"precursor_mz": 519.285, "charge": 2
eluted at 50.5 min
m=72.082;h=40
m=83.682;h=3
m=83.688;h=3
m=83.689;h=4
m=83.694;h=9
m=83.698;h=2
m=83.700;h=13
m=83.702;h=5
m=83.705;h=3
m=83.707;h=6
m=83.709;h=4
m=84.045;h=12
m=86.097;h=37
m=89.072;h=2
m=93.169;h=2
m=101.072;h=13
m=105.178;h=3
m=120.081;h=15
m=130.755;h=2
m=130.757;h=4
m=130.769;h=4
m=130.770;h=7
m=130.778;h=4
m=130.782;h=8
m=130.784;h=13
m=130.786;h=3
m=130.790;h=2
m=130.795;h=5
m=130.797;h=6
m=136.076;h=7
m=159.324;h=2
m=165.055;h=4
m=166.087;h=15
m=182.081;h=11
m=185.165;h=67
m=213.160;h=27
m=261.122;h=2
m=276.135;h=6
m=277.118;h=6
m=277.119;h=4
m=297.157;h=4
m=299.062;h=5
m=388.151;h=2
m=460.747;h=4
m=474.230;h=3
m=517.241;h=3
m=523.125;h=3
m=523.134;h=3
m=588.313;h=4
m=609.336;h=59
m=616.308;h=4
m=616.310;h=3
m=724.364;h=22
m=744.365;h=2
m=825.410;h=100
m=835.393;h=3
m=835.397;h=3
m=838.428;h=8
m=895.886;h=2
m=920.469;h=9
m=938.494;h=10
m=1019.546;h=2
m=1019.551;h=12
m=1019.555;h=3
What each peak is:
m/z 182.08: y1 +Y
m/z 609.34: y5
m/z 724.36: y6 +D
m/z 825.41: y7 +T
m/z 938.49: y8 +L
m/z 213.16: b2 +VL
m/z 460.75: y8-H2O²⁺
m/z 185.17: a2
m/z 474.23: int(TDTR)
m/z 72.08: imm(V)
m/z 86.10: imm(L/I)
m/z 136.08: imm(Y)
Proposed peptide: VLTDTRGLY
ID confidence: 99%
Modifications: none
Molecular formula: C46H76N12O15
Calculated monoisotopic mass: 1036.5553 Da
Stretches of unproven order: T5-L8

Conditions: organism=Homo sapiens. Measurement was carried out with no protease digestion. Data were collected on Q Exactive HF.